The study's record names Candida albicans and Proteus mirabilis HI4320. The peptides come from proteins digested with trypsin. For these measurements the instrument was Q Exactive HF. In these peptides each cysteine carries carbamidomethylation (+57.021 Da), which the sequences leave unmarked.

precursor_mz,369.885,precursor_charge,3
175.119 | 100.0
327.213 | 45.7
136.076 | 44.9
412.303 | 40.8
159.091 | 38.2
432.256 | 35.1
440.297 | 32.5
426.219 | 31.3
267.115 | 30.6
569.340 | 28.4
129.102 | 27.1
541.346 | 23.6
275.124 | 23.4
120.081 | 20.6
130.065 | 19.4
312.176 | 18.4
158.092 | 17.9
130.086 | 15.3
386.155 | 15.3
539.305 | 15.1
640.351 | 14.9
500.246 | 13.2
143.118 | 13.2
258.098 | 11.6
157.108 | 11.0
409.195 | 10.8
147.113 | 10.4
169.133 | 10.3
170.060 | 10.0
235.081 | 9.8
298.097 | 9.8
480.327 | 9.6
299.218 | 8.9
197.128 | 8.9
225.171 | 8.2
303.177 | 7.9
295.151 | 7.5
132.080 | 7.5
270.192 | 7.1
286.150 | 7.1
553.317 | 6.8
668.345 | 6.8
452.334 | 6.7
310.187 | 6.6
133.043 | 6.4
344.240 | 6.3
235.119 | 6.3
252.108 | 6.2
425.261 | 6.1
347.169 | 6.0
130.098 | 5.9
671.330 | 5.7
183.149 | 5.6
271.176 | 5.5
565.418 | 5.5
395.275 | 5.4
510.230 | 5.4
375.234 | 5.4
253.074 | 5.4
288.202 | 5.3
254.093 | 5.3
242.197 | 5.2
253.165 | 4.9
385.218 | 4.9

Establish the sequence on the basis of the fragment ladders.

Precursor at m/z 369.885 and 3+, hence neutral mass 1106.633 Da.

y series, C-terminal end first, starting from the mass of water plus a proton (19.018):
y1 175.119: +156.101 = R
y2 312.176: +137.057 = H
y3 426.219: +114.043 = N
y4 539.305: +113.086 = L/I
y5 668.345: +129.040 = E
From the end of the y ladder to the whole peptide (MH+): 439.30 = a gap, not read here

b ladder, starting at 1.007 for a proton, read from the N-terminus:
b2 270.192: +269.185 = a gap that could be L/I + R
b3 327.213: +57.021 = G
b4 440.297: +113.084 = L/I
b5 569.340: +129.043 = E

Together the steps give [269.185]GLELNHR, with each open stretch written as its mass. L = Leu or Ile.

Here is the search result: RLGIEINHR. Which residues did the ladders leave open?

The gap of 269.185 is RL, calculated 269.185.
Whole peptide: calculated 1106.631 Da, measured 1106.633.

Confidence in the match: very high, 99%
Fragment assignments: 175.119 [y1], 312.176 [y2], 426.219 [y3], 539.305 [y4], 668.345 [y5], 270.192 [b2], 327.213 [b3], 440.297 [b4], 569.340 [b5], 157.108 [y1-H2O], 158.092 [y1-NH3], 295.151 [y2-NH3], 409.195 [y3-NH3], 253.165 [b2-NH3], 310.187 [b3-NH3], 242.197 [a2], 299.218 [a3], 412.303 [a4], 541.346 [a5]